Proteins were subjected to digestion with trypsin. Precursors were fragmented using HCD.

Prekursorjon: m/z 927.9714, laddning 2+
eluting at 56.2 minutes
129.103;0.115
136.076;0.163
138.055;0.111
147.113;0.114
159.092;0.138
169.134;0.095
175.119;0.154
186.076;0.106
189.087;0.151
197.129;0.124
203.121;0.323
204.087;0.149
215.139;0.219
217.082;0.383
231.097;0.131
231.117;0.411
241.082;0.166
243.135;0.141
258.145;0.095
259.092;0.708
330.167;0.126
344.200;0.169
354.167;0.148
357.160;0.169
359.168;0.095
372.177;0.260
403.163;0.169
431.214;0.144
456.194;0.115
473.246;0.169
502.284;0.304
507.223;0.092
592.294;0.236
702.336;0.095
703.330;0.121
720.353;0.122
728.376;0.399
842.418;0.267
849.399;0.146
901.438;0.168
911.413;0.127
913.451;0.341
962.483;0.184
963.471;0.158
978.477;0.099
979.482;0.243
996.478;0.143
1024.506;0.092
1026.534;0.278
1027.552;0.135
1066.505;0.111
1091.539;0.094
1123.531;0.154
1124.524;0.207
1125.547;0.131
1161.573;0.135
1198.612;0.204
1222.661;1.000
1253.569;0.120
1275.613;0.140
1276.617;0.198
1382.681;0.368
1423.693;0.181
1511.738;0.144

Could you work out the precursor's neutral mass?
The calculation (m/z − 1.00728) × 2 returns 1853.928 Da.

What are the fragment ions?
y1 +R: 175.119
y4 +PMV: 502.284
y6 +PE: 728.376
y7 +N: 842.418
y8 +A: 913.451
y9 +L: 1026.534
y11 +PV: 1222.661
y12 +C[+57.0215]: 1382.681
y13 +E: 1511.738
b2 +MV: 231.117
b3 +L: 344.200
b4 +E: 473.246
a2: 203.121
int. C[+57.0215]PV: 357.160
int. LEC[+57.0215]: 403.163

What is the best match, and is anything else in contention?
MVLEC[+57.0215]PVLANPEPMVR
Posterior probability: 0.99
Other contenders: none close
Further peaks fit a co-eluting peptide: SEITFNAQLEQSTEQK (2+), giving y1 147.113, b2 217.082, b3 330.167, b4 431.214, y5 592.294, y6 720.353, y7 849.399, y8 962.483, y10 1161.573, y11 1275.613